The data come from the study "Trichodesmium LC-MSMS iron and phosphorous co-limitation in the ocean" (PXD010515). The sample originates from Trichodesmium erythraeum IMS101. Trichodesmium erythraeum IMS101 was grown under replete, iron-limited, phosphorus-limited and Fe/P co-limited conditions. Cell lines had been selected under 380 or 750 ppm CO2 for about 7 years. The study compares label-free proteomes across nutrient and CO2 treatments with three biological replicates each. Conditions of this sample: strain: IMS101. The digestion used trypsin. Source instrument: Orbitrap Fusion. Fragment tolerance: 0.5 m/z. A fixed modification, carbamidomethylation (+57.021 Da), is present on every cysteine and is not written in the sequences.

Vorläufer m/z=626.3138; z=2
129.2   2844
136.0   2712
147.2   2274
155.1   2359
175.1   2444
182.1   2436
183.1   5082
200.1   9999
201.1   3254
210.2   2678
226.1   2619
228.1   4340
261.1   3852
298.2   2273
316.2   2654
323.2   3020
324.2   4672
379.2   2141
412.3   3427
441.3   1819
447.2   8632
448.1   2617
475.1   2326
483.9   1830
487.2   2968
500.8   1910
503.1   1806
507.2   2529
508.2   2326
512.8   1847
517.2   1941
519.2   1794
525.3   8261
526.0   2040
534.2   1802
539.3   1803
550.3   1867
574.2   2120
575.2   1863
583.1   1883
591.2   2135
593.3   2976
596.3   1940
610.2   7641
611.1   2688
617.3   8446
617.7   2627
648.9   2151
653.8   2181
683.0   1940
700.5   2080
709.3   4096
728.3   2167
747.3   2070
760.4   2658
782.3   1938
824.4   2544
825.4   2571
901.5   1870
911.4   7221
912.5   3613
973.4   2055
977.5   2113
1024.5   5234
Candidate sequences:
1. QVLSDVYGENK	confident, 99%
Modified residues: none; Calculated mass: 1250.6143 Da; Mass error: -1.0 ppm; Backbone bonds with an ion: 8 of 10; Species: Trichodesmium erythraeum
Explained peaks: y_1 (147.2), y_2 (261.1), y_4 (447.2), y_5 (610.2), y_6 (709.3), y_7 (824.4), y_8 (911.4), y_9 (1024.5), y_9++ (512.8), b_2 (228.1), y_5-NH3 (593.3), b_2-H2O (210.2), b_3-H2O (323.2), b_3-NH3 (324.2), b_9-H2O (973.4), a_2 (200.1), parent-H2O++ (617.3), imm(Y) (136.0), y_4 M+1 (448.1), y_5 M+1 (611.1), y_8 M+1 (912.5)